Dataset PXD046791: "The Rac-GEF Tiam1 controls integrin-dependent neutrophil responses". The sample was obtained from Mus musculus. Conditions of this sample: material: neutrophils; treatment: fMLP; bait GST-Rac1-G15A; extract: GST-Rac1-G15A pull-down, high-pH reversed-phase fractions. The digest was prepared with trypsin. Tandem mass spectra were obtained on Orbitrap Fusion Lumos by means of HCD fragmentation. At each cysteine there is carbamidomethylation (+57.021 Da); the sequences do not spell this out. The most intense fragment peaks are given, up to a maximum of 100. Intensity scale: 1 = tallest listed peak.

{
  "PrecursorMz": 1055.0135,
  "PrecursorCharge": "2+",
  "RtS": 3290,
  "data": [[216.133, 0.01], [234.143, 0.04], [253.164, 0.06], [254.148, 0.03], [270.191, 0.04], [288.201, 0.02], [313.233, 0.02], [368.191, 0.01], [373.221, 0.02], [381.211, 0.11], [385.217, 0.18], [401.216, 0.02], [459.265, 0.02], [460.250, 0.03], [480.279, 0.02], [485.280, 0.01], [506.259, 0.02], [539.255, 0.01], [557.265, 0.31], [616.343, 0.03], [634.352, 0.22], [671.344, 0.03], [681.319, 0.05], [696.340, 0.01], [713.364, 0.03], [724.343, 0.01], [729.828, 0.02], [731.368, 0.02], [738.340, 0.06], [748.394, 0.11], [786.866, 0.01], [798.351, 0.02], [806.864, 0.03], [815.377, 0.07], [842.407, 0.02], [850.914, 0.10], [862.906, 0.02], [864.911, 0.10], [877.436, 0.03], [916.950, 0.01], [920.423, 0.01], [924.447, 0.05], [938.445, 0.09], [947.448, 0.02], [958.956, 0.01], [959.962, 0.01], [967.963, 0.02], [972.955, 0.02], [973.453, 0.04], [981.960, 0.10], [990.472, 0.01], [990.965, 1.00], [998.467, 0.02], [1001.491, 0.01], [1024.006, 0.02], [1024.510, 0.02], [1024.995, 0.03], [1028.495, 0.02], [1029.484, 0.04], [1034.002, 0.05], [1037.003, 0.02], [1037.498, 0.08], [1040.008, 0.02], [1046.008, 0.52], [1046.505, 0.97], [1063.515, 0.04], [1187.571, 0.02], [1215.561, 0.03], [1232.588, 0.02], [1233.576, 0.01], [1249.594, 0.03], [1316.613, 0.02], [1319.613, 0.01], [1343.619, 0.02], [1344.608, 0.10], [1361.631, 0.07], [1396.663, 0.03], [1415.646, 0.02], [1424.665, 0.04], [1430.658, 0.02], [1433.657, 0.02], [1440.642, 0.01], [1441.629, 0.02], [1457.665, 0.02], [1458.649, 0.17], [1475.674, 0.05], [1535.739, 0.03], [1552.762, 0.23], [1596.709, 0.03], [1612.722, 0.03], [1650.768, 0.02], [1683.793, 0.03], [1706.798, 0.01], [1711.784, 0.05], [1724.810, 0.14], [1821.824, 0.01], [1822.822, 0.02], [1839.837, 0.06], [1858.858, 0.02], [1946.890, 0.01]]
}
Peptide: LRDGDRFWWENPGVFSK (almost certain)
PTMs: none
Formula: C98H137N27O26
Calculated monoisotopic mass: 2108.0228 Da
Explained intensity: 71%
From protein: Myeloperoxidase (Mpo, P11247)
Location: 646-662
Protein's organism: Mus musculus
Observed mass: 2108.012 Da
Order not shown by the fragments: G4-D5
Fragment ions: b8 1046.505, precursor-H2O 2+ 1046.008, b5 557.265, y12 1552.762, y6 634.352, b3 385.217, b11-NH3 1458.649, y14 1724.810, y7 748.394, y3 381.211, b16 2+ 981.960, b10-NH3 1344.608, b14 2+ 864.911, b15 2+ 938.445, b10 1361.631, b13 2+ 815.377, b11 2+ 738.340, b2-NH3 253.164, y15 1839.837, b14-NH3 1711.784, b11 1475.674, b10 2+ 681.319, b8-NH3 1029.484, y2 234.143, b16-NH3 2+ 973.453, b2 270.191, y9 1063.515, b6 713.364, b9-NH3 1215.561, y11 1396.663, PGV internal 254.148, y8 877.436, y10 1249.594, b13-NH3 1612.722, y6-H2O 616.343, b13-NH3 2+ 806.864, y12-NH3 1535.739, b16-H2O 2+ 972.955, y4 480.279, b11-H2O 1457.665, b10-H2O 1343.619, y15-NH3 1822.822, PGVF internal 401.216, y7-NH3 731.368, y14 2+ 862.906, b8-H2O 1028.495, b15-NH3 1858.858, y13-NH3 1650.768, b9 1232.588, b11-NH3 2+ 729.828, y16 2+ 998.467, y15 2+ 920.423, b3-NH3 368.191, y15-H2O 1821.824, b5-H2O 539.255, b6-NH3 696.340, y14-H2O 1706.798, y2-H2O 216.133, b12 2+ 786.866